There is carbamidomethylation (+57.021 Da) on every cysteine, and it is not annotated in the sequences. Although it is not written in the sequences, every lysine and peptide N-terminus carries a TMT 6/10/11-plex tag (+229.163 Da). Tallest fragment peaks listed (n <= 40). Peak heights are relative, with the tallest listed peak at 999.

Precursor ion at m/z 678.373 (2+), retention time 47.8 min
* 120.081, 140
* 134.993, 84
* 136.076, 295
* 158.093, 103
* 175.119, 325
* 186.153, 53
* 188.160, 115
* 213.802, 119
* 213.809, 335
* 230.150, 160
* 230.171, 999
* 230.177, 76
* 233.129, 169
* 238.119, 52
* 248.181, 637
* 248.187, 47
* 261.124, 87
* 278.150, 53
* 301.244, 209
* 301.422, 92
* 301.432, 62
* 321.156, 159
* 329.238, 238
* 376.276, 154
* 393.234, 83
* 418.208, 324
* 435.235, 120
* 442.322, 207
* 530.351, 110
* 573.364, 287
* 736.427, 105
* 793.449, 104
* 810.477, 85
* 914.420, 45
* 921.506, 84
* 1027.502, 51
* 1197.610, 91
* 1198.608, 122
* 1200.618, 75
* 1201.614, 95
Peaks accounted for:
175.119,y1 +R
435.235,y3 +PY
914.420,y7
1027.502,y8 +L
329.238,b1 +V
442.322,b2 +L
573.364,b3 +M
736.427,b4 +Y
793.449,b5 +G
921.506,b6 +Q
158.093,y1-17
321.156,y2-17
418.208,y3-17
301.244,a1
136.076,imm(Y)
230.171,tag ion
Proposed sequence: VLMYGQPYR
Probability: 99%
Competing matches: nothing close
Modified residues: only the fixed ones
Elemental formula: C60[13C]4H99N14[15N]O15S
Monoisotopic mass: 1354.7270 Da
Explained intensity: 54%
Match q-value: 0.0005
Observed mass: 1354.731 Da
Order not fixed by the main ion series: P7-Y8

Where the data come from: The sample originates from Mus musculus. Recorded for this sample: run type: fraction series; material: hippocampus; time: 12 months of age; extract: RIPA-insoluble fraction (8 M urea, 2% SDS); tmt mix: wild type and N40K transgenic; fraction: 32. Proteins were cut into peptides with trypsin. For these measurements the instrument was Q Exactive HF and fragmentation was done by HCD.